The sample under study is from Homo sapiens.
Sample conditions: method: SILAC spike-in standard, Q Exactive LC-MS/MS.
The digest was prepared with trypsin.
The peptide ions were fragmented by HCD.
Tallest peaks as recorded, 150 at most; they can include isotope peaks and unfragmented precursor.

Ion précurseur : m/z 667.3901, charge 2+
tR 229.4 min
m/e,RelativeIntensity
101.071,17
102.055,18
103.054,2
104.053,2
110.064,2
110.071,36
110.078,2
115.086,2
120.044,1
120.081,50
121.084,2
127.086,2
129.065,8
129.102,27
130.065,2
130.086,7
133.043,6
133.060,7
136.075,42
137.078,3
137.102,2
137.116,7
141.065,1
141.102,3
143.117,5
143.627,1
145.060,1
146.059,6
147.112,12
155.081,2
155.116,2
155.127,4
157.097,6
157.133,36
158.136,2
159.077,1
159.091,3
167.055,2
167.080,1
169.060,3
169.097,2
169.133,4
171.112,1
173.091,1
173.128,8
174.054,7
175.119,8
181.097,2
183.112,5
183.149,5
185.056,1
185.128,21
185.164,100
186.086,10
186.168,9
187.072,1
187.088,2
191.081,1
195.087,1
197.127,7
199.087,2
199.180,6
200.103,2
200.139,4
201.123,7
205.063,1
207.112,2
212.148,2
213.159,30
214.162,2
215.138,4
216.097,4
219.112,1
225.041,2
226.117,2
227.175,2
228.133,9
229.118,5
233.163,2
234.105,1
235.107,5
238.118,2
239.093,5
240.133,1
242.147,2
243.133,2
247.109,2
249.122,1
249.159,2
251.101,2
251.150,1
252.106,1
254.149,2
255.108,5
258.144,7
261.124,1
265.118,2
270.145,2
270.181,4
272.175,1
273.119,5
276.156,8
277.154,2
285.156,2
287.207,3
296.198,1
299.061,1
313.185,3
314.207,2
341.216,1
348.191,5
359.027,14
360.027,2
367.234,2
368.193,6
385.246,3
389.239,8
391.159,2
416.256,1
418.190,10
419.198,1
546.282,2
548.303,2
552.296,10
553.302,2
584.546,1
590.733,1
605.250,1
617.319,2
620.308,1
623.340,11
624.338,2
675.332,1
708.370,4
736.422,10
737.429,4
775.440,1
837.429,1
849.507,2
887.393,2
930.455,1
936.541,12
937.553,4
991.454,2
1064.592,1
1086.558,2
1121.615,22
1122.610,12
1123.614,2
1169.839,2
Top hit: LVGQSIIAYLQ[+0.9840]K
Certainty: near certain
Competing matches: nothing close
Modifications: deamidation on Q11; Calculated mass: 1332.7653 Da; From protein: Coatomer subunit alpha (COPA, P53621); Observed mass: 1332.766 Da; Residues whose order the peaks leave open: L1-V2
Assignments: [(101.07, "immonium Q"), (129.10, "y1-H2O"), (130.09, "y1-NH3"), (136.08, "immonium Y"), (137.08, "immonium Y iso1"), (147.11, "y1"), (185.16, "a2"), (186.17, "a2 iso1"), (213.16, "b2"), (214.16, "b2 iso1"), (255.11, "int(GQS-H2O)"), (258.14, "y2-H2O"), (270.18, "b3"), (273.12, "int(GQS)"), (276.16, "y2"), (285.16, "int(VGQ)"), (296.20, "int(SII-H2O)"), (314.21, "int(SII)"), (348.19, "int(IAY)"), (385.25, "int(SIIA)"), (389.24, "y3"), (552.30, "y4"), (553.30, "y4 iso1"), (623.34, "y5"), (624.34, "y5 iso1"), (736.42, "y6"), (737.43, "y6 iso1"), (849.51, "y7"), (936.54, "y8"), (1064.59, "y9"), (1121.62, "y10"), (1122.61, "y10 iso1"), (1123.61, "y10 iso2")]